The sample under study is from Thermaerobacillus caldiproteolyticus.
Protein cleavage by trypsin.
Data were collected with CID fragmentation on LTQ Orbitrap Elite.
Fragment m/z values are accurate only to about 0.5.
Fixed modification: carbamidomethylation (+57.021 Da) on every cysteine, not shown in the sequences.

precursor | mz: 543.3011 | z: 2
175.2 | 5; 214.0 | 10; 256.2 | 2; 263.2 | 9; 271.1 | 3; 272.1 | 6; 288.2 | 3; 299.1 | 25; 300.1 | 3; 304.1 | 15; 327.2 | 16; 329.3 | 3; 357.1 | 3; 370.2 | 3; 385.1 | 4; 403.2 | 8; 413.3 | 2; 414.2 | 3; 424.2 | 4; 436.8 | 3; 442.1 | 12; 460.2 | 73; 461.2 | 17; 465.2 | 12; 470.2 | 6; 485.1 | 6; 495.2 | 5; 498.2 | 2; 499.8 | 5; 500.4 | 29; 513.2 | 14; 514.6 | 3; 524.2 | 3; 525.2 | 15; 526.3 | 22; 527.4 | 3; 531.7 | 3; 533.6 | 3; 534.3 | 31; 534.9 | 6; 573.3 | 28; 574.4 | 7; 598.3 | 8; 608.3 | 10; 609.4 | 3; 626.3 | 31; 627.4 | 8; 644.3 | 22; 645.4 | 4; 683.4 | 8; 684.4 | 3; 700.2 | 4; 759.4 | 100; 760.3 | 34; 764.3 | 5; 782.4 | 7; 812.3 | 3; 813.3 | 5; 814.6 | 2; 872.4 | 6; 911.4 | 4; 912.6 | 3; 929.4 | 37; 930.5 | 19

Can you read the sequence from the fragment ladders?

Converting the precursor at m/z 543.3011 (2+) to neutral mass gives 1084.588 Da.

y series, read from the C-terminus, beginning at water plus a proton (19.018):
y1 175.2: +156.2 = R
y2 304.1: +128.9 = E
y3 403.2: +99.1 = V
y4 460.2: +57.0 = G
y5 573.3: +113.1 = L/I
y6 644.3: +71.0 = A
y7 759.4: +115.1 = D
y8 872.4: +113.0 = L/I
y9 929.4: +57.0 = G
Spacing between the final y ion and MH+: 156.2 = maybe R, or G + V; order not shown

b series (read from the N-terminus; start 1.007, a proton):
b? 214.0: +213.0 = maybe G + R, or N + V; order not shown
b? 327.2: +113.2 = L/I
b? 442.1: +114.9 = D
b? 513.2: +71.1 = A
b? 626.3: +113.1 = L/I
b? 683.4: +57.1 = G
b? 782.4: +99.0 = V
The whole peptide (MH+ - H2O) lies 285.2 above the last b ion, matching maybe E + R, or V + W; order not shown

Combined: <156.2>GLDALGVER. These steps give only the mass of each gap. Each L may be isoleucine.

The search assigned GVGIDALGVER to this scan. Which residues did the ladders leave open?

The gap of 156.2 is GV, calculated 156.090.
The peptide's calculated mass is 1084.588 Da.

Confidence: 0.99
Explained peaks: y1 (175.2), b3 (214.0), a4 (299.1), y2 (304.1), b4 (327.2), y3-H2O (385.1), y3 (403.2), a5 (414.2), b5-H2O (424.2), b5 (442.1), y4 (460.2), y4+i (461.2), y9²⁺ (465.2), b6-H2O (495.2), b6 (513.2), precursor-H2O²⁺ (534.3), y5 (573.3), y5+i (574.4), a7 (598.3), b7-H2O (608.3), b7-H2O+i (609.4), b7 (626.3), y6 (644.3), y6+i (645.4), b8 (683.4), b8+i (684.4), y7 (759.4), y7+i (760.3), b9-H2O (764.3), b9 (782.4), y8 (872.4), y9 (929.4), y9+i (930.5)